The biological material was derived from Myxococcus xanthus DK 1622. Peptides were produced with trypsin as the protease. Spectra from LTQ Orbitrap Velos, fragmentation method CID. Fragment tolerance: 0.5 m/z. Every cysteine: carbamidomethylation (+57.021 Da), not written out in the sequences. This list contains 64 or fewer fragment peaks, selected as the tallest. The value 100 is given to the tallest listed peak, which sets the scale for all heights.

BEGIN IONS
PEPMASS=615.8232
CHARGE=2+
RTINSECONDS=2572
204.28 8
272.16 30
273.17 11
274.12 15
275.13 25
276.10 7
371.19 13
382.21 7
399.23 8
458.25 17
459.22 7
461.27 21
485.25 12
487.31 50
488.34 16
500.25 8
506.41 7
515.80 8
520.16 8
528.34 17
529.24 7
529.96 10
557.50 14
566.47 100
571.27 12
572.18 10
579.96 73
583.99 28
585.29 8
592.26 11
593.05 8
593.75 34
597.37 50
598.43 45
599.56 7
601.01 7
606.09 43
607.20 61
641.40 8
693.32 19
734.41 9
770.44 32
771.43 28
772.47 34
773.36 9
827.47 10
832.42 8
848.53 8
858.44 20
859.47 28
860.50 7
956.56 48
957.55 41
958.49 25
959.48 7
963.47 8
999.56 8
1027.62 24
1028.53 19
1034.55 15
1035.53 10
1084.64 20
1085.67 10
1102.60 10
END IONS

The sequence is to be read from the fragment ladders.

The precursor, m/z 615.8232 with charge state 2+, has neutral mass 1229.632 Da.

y ladder (C-terminus first), start = water + proton (19.018):
y2 204.28: +185.26 = a gap that fits A + N, or G + K/Q (order open)
y3 275.13: +70.85 = A
y? 461.27: +186.14 = a gap that fits W, or A + D, or E + G, or S + V (order open)
y? 832.42: +371.15 = unidentified residues
Spacing between the final y ion and MH+: 398.22 = unidentified residues

Starting from a proton (1.007), the b series reads from the N-terminus:
b? 399.23: +398.22 = unidentified residues
b? 528.34: +129.11 = E
b? 641.40: +113.06 = L/I
b? 770.44: +129.04 = E
b? 827.47: +57.03 = G
b? 956.56: +129.09 = E
b? 1027.62: +71.06 = A
b? 1084.64: +57.02 = G
Gap between the last b ion and the whole peptide (MH+, less water): 127.99 = K/Q

From these steps alone: <398.22>ELEGEAG(K/Q). Read L as L or I.

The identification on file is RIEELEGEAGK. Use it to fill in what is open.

RIE weighs 398.228, for the gap of 398.22.
Whole peptide: calculated 1229.625 Da, measured 1229.632.

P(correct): 99%
Assigned peaks: 204.28 -> y2+; 275.13 -> y3+; 382.21 -> b3-NH3+; 399.23 -> b3+; 461.27 -> y5+; 500.25 -> a4+; 528.34 -> b4+; 529.24 -> b4+ iso1; 607.20 -> parent-H2O++; 641.40 -> b5+; 770.44 -> b6+; 827.47 -> b7+; 832.42 -> y8+; 956.56 -> b8+; 999.56 -> a9+; 1027.62 -> b9+; 1028.53 -> b9+ iso1; 1084.64 -> b10+; 1085.67 -> b10+ iso1